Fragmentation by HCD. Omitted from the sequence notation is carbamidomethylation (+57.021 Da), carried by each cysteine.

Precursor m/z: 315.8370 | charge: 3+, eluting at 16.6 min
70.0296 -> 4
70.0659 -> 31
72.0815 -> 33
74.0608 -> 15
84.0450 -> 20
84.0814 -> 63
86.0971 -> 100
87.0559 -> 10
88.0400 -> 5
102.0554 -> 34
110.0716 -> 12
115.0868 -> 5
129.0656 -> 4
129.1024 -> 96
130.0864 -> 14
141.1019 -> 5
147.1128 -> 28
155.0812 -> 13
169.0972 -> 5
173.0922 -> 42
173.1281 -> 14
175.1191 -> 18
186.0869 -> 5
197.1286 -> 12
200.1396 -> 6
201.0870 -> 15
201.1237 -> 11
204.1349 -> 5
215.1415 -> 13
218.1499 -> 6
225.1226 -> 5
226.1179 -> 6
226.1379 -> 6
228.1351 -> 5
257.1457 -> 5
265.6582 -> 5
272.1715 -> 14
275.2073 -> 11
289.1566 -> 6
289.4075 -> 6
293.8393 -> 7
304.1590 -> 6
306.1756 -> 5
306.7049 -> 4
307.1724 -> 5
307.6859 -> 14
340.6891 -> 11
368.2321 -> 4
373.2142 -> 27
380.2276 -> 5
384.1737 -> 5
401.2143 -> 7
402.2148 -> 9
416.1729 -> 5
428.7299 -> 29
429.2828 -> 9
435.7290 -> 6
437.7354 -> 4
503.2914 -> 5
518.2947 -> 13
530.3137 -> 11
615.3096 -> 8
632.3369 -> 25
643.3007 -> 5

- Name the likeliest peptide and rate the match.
  AELNNEKK [very likely]

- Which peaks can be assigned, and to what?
  74.0608 y1 2+, 84.0450 Imm-E-H2O, 84.0814 Imm-K-NH3, 86.0971 Imm-L/I, 87.0559 Imm-N, 102.0554 Imm-E, 129.1024 y1-H2O, 130.0864 y1-NH3, 147.1128 y1, 173.0922 a2, 201.0870 b2, 275.2073 y2, 373.2142 y6 2+, 428.7299 y7-H2O 2+, 437.7354 y7 2+, 518.2947 y4, 615.3096 y5-NH3, 632.3369 y5

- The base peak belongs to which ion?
  m/z 86.0971: Imm-L/I, the immonium ion of leucine or isoleucine.

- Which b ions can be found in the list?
  b2.

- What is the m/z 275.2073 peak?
  You are looking at y2 at m/z 275.2073, which corresponds to the last 2 residues (KK), charge 1+.